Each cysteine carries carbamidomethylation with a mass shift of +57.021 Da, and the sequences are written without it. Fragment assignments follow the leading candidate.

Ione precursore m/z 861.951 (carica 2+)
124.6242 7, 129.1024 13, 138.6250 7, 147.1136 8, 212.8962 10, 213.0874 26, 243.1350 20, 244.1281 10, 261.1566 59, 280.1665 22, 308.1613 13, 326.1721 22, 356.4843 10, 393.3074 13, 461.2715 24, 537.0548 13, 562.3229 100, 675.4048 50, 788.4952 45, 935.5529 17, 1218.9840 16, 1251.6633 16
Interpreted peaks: {"147.11": "y1 +K", "261.16": "y2 +N", "461.27": "y4 +TV", "562.32": "y5 +T", "675.40": "y6 +I", "788.50": "y7 +L", "935.55": "y8 +F", "129.10": "y1-H2O", "244.13": "y2-NH3", "213.09": "b2-H2O", "326.17": "b3-H2O", "243.14": "int LE"}
ID: ETLENNSFLITTVNK (confidence 0.99)
Modified residues: none | Formula: C75H123N19O27 | Calculated monoisotopic mass: 1721.8836 Da | Bonds covered: 7 of 14 | Protein match: Collectin-12 (COLEC12, Q5KU26) | Protein positions: 155-169 | Taxon: Homo sapiens | Measured neutral mass: 1721.887 Da | Order not shown by the fragments: E1-S7, T12-V13

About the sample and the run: The material is from Homo sapiens. Protease used: trypsin. Spectra were acquired by HCD fragmentation.